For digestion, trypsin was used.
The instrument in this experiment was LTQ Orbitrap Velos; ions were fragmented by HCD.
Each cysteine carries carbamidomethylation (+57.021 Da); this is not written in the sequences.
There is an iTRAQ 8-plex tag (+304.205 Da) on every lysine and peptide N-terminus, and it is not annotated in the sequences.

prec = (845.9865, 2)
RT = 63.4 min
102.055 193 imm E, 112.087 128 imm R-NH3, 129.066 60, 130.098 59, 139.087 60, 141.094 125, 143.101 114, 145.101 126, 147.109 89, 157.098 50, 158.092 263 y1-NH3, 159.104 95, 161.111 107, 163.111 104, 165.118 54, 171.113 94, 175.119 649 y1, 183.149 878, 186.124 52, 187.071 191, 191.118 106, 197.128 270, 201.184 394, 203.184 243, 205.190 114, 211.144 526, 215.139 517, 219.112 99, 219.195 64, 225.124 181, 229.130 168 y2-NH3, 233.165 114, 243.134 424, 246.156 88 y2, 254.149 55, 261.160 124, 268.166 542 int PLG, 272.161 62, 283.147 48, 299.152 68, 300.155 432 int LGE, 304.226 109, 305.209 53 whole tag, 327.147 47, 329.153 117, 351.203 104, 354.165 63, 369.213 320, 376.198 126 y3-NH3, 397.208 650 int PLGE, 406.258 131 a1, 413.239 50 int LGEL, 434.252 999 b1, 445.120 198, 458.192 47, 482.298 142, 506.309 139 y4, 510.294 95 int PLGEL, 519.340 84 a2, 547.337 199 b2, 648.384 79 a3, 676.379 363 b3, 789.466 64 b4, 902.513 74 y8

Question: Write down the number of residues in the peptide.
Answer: Residues: 12.

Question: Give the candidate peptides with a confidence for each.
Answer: EIEIPLGELFAR - 99%

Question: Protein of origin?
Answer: F-box protein 41 (Fbxo41, A0A0G2K9A9, Rattus norvegicus), residues 147 to 158.